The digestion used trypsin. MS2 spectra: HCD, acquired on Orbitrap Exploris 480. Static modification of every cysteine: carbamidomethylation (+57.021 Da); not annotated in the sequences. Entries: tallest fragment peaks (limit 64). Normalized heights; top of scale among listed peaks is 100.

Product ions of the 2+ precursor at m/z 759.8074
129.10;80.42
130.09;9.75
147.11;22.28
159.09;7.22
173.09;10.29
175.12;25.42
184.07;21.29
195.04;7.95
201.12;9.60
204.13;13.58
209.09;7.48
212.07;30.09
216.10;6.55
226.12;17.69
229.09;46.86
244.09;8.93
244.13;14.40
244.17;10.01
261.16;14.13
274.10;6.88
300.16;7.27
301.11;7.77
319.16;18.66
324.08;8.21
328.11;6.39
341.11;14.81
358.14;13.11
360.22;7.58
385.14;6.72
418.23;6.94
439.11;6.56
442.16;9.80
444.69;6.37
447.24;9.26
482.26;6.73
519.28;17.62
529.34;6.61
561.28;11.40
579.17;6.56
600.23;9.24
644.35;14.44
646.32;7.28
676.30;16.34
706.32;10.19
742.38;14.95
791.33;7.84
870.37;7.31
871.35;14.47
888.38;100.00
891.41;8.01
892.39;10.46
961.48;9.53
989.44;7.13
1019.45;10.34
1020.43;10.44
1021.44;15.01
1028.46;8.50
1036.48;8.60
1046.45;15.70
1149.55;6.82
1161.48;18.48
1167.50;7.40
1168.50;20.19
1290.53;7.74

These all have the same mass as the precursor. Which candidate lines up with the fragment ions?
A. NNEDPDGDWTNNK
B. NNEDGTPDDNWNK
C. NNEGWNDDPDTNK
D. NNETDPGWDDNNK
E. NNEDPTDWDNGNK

Option B. Matched b and y ions per candidate: 7 for A, 14 for B, 6 for C, 7 for D and 7 for E.

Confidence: 99%
Explained peaks:
- 888.38: y7+
- 129.10: y1-H2O+
- 229.09: b2+
- 212.07: b2-NH3+
- 147.11: y1+
- 1161.48: y10+
- 676.30: y5+
- 1046.45: y9+
- 341.11: b3-NH3+
- 871.35: y7-NH3+
- 244.13: y2-NH3+
- 261.16: y2+
- 358.14: b3+
- 561.28: y4+
- 442.16: internal-PDDN
- 130.09: y1-NH3+
- 447.24: y3+
- 244.09: internal-NE
- 791.33: y6+
- 1290.53: y11+
- 870.37: y7-H2O+
- 159.09: imm(W)
- 989.44: y8+
- 274.10: internal-DGT
- 216.10: internal-NE-CO
- 328.11: internal-PDD
- 444.69: y7++